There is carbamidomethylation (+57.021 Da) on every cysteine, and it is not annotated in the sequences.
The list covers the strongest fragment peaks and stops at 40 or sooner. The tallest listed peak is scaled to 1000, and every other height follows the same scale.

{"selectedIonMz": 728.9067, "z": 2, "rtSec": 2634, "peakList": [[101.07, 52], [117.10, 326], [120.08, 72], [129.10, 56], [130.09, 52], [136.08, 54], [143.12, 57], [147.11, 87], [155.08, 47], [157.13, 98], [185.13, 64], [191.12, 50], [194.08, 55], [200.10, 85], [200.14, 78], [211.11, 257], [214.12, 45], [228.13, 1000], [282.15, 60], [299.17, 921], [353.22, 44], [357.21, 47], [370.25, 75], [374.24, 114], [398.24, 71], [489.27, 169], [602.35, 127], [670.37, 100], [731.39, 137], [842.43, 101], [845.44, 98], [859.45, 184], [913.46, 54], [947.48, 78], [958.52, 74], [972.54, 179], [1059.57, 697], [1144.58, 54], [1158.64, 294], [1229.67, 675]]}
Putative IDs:
1) VQAVSLQELDQVK - 99%
Molecular formula: C63H109N17O22
Precursor error: +3.8 ppm
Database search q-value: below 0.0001
Protein match: Macrolide transporter subunit MacA (macA, A0A6L9JID5)
Location: 138-150
Order not fixed by the main ion series: V1-Q2, Q11-V12
Ion assignments:
mz,ion
101.07,immonium Q
129.10,y1-18
130.09,y1-17
147.11,y1
200.10,int QA
200.14,a2
211.11,b2-17
228.13,b2
282.15,b3-17
299.17,b3
357.21,y3-17
370.25,a4
374.24,y3
398.24,b4
489.27,y4
602.35,y5
670.37,y12-18^2+
731.39,y6
842.43,y7-17
859.45,y7
972.54,y8
1059.57,y9
1158.64,y10
1229.67,y11

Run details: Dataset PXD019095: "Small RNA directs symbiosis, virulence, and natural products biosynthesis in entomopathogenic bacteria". The biological material was derived from Photorhabdus laumondii. Proteins were digested with trypsin. The measurements were made on Q Exactive.